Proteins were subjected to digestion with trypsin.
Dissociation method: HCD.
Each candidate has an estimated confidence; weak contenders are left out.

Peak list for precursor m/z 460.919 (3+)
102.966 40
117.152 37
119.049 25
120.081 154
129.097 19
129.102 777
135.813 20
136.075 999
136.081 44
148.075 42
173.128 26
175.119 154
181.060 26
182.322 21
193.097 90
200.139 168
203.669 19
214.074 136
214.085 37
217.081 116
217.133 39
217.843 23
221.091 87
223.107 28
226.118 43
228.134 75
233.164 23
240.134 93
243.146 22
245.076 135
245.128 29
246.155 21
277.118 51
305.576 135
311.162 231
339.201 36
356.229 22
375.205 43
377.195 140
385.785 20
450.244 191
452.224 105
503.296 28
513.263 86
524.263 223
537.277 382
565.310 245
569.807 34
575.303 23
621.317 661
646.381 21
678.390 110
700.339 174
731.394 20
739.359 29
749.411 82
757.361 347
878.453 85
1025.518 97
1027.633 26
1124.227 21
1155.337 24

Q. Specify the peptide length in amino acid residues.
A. Its length is 11 residues.

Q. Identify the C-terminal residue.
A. Arginine, i.e. R.

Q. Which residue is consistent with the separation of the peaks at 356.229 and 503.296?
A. Subtraction gives 147.067, which matches the residue mass of phenylalanine (F) (147.068).

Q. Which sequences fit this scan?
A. KNIFEKPFMAR - 99%

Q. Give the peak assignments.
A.
  120.081 imm(F)
  175.119 y1
  226.118 b2-NH3
  243.146 b2
  246.155 y2
  311.162 y5 2+
  339.201 b3-NH3
  356.229 b3
  375.205 y6 2+
  377.195 y3
  503.296 b4
  513.263 y8 2+
  524.263 y4
  569.807 y9 2+
  621.317 y5
  749.411 y6
  878.453 y7
  1025.518 y8

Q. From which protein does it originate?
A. Lactadherin (Mfge8, P21956), residues 431 to 441.

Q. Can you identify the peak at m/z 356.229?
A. The peak at m/z 356.229 comes from b3, that is, the first 3 residues (KNI), charge 1+.

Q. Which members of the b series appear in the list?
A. b2, b3 and b4.

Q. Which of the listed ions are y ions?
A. y1, y2, y3, y4, y5, y6, y7, y8 and y9.